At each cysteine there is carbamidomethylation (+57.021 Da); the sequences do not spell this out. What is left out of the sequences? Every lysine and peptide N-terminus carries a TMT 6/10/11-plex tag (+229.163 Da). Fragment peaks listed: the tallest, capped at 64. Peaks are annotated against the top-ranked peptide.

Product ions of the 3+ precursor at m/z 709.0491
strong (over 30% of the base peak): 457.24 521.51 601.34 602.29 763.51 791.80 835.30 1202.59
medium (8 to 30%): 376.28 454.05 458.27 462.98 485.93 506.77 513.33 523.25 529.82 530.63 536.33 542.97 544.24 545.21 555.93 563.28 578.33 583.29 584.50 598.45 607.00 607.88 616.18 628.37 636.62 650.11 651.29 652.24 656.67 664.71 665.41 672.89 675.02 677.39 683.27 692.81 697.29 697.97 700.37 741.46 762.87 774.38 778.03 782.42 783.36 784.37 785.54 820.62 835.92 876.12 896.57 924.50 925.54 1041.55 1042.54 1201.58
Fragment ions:
y7 or b10(2+)	601.34
b9(2+)	521.51
y5	457.24
b14(2+)	791.80
b15(2+)	835.30
y10	924.50
y10(2+)	462.98
b13(2+)	762.87
b10	1201.58
y6	544.24
y11(2+)	542.97
y12(2+)	578.33
y5 13C	458.27
b9	1041.55
b6	784.37
y8-17 or b12-18(2+)	697.29
b11(2+)	650.11
b14-18(2+)	782.42
b4	598.45
y7-18	583.29
y6 13C	545.21
Sequences that fit:
1) LALAGEGEACPLLGSPGAGR: 0.90
Modified residues: only the fixed ones | Formula: C88[13C]4H154N25[15N]O29S | Calculated mass: 2124.1200 Da | Error: +2.6 ppm | Intensity explained: 42% | Source protein: Interleukin-17 receptor A (IL17RA, Q96F46) | Measured neutral mass: 2124.125 Da

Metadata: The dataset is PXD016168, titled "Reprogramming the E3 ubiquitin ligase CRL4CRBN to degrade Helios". The origin of the sample is Homo sapiens. Experimental condition: run type: fraction series; strain: Jurkat; material: cells; health: T-cell acute lymphoblastic leukemia cell line; time: 4 hours; tmt channels: vehicle (DMSO) x3, ALV1 1 µM, ALV2 1 µM; fraction: 5. Proteins were proteolysed with trypsin. The spectra come from Orbitrap Fusion Lumos, and fragmentation was by CID. Low-resolution MS/MS; allow 0.5 m/z on fragment masses.